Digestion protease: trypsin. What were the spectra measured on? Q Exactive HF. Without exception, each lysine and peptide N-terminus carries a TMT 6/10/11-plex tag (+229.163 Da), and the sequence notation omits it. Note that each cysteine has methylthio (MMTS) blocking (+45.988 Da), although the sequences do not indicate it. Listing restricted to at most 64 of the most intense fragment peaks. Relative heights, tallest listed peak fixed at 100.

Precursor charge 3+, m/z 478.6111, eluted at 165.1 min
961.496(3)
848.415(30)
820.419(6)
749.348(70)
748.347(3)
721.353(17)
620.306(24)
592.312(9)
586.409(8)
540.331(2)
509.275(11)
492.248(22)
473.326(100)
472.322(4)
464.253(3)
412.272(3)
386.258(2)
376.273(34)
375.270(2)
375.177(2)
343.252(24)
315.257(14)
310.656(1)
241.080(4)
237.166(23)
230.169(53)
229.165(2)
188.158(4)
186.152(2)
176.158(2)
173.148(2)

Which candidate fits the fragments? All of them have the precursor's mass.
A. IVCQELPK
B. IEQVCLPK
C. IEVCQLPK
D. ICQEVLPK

D, that is, ICQEVLPK.

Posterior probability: 99%
Fragment ions: 230.17 is intact tag | 237.17 is y2++ | 315.26 is a1 | 343.25 is b1 | 376.27 is y1 | 464.25 is a2 | 473.33 is y2 | 492.25 is b2 | 586.41 is y3 | 592.31 is a3 | 620.31 is b3 | 721.35 is a4 | 749.35 is b4 | 820.42 is a5 | 848.42 is b5 | 961.50 is b6